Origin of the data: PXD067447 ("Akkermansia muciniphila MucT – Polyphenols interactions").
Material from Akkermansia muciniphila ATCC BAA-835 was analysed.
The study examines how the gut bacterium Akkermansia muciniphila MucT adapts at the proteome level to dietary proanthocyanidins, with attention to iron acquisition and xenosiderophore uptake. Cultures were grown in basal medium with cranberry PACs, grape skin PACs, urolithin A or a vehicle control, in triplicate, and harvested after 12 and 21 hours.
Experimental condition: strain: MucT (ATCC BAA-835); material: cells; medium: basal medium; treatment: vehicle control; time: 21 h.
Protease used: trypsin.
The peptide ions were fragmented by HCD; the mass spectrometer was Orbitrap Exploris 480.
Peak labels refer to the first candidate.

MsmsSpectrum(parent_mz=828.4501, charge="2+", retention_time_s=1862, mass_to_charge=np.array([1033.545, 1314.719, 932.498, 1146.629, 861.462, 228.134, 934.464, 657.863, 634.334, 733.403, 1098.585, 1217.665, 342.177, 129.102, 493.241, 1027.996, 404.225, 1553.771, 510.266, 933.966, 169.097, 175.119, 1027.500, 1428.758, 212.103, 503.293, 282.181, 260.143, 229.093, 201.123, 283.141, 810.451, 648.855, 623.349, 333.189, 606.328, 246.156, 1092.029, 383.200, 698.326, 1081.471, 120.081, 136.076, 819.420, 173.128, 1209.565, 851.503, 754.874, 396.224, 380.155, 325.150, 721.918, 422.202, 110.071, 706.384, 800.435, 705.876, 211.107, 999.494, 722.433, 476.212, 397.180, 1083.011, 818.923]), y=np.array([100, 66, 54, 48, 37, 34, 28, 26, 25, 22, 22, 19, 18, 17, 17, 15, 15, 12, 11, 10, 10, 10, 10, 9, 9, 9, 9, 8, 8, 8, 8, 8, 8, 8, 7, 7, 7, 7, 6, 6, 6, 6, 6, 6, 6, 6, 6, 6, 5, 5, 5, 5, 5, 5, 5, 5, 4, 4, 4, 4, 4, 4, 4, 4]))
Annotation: 175.12 is y1 +R; 246.16 is y2 +A; 333.19 is y3 +S; 404.23 is y4 +A; 503.29 is y5 +V; 634.33 is y6 +M; 733.40 is y7 +V; 861.46 is y8 +Q; 932.50 is y9 +A; 1033.55 is y10 +T; 1146.63 is y11 +L; 1217.67 is y12 +A; 1314.72 is y13 +P; 657.86 is y13^2; 1428.76 is y14 +N; 228.13 is b2 +IN; 342.18 is b3 +N; 510.27 is b5 +PA; 623.35 is b6 +L; 648.86 is y13-H2O^2; 705.88 is y14-H2O^2; 211.11 is b2-NH3; 325.15 is b3-NH3; 422.20 is b4-NH3; 493.24 is b5-NH3; 606.33 is b6-NH3; 706.38 is b7-H2O; 169.10 is PA internal; 212.10 is NP internal; 229.09 is NN internal; 282.18 is PAL internal; 283.14 is NPA internal; 396.22 is NPAL internal; 397.18 is NNPA internal
Putative peptide: INNPALTAQVMVASAR
Confidence: high, 99%
Mods: none | Molecular formula: C70H122N22O22S | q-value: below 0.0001 | From protein: Meso-diaminopimelate D-dehydrogenase (Amuc_0581, B2UPE1) | Organism: Akkermansia muciniphila | Order taken from the database: I1-N2